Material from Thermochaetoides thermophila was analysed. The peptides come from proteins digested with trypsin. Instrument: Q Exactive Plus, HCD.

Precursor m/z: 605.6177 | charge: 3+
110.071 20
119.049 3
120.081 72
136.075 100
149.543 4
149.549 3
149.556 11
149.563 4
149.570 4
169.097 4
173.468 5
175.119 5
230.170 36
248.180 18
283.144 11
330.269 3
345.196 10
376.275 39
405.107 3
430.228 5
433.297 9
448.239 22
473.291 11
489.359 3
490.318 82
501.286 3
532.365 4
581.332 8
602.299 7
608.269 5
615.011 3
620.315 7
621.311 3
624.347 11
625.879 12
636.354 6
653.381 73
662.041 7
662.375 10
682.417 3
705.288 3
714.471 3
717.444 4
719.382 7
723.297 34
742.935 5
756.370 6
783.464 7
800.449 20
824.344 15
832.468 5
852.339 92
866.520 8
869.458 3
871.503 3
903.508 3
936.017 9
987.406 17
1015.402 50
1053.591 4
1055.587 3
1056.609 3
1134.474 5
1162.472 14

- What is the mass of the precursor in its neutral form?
  1813.831 Da, which is the difference m/z − 1.00728 multiplied by 3.

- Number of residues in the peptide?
  9 residues in total.

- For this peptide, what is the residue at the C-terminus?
  The residue is lysine (K).

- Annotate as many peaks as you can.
  376.275: y1, 490.318: y2, 653.381: y3, 800.449: y4, 448.239: b1, 608.269: b2, 723.297: b3, 852.339: b4, 1015.402: b5, 1162.472: b6, 473.291: y2-NH3, 636.354: y3-NH3, 705.288: b3-H2O, 824.344: a4, 987.406: a5, 1134.474: a6, 405.107: int. C[+57.0215]DE, 120.081: imm(F), 136.075: imm(Y), 230.170: cleaved tag

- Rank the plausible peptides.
  [+229.1629]-W[+31.9898]C[+57.0215]DEYFYNK[+229.1629] [strong, 90%]

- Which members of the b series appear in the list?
  b1, b2, b3, b4, b5 and b6.

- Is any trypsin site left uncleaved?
  Zero missed sites.

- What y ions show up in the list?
  y1, y2, y3 and y4.

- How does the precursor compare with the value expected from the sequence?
  From the calculated m/z, 605.6202, an error of -4.1 ppm follows.